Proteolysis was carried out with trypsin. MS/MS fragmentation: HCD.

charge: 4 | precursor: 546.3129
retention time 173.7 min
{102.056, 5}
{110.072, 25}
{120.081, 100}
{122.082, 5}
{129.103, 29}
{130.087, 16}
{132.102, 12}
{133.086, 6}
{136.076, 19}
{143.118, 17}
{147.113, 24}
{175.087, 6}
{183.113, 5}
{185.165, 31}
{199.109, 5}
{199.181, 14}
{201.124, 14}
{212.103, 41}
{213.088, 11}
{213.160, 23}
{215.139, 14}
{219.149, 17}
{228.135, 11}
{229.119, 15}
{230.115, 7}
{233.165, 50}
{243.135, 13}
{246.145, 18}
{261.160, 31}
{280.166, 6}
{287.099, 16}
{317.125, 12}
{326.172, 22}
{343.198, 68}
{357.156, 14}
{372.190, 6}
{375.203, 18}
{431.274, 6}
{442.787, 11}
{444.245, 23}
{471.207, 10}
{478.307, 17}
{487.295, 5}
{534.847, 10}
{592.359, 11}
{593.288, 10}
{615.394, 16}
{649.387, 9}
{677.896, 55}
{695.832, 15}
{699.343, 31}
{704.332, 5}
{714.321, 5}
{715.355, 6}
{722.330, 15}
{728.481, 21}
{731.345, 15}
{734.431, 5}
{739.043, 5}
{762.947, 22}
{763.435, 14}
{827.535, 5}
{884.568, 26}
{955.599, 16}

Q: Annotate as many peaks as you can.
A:
imm E: 102.06
y1-H2O: 129.10
y1-NH3: 130.09
y1: 147.11
a2: 185.17
b2: 213.16
GLG internal: 228.14
GND internal: 287.10
y3: 431.27
y8++: 442.79
y9++: 478.31
y10++: 534.85
y11++: 592.36
y5: 615.39
y12++: 649.39
y13++: 677.90
b7: 715.36
y6: 728.48
y14++: 734.43
y15++: 762.95
y7: 827.54
y8: 884.57
y9: 955.60

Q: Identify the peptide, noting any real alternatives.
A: VIESTQGLGNDLAGVLALQRK
Reliability: confident, 99%
Other candidates: none close